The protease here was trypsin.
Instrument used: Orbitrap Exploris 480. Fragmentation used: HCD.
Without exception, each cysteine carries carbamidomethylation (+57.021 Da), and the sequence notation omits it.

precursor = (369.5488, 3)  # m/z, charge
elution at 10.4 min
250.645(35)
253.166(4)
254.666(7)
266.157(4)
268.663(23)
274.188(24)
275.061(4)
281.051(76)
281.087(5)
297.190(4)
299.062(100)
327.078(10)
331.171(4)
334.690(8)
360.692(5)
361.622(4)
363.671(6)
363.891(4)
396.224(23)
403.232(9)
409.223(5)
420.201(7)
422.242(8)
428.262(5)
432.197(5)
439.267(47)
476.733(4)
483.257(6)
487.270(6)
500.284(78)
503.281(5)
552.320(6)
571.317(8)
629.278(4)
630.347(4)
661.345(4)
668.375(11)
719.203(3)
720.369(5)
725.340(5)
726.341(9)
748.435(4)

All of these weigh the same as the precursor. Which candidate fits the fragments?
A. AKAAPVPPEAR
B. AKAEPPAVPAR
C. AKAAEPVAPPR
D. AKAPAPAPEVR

Option D. Matched b and y ions: 3 for A, 0 for B, 0 for C and 9 for D.

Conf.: 99%
Interpreted peaks: 274.19 = y2, 403.23 = y3, 500.28 = y4, 250.65 = y4^2, 571.32 = y5, 668.38 = y6, 334.69 = y6^2, 439.27 = b5, 268.66 = b6^2, 483.26 = y4-17, 253.17 = b3-18, 422.24 = b5-17, 297.19 = int. KAP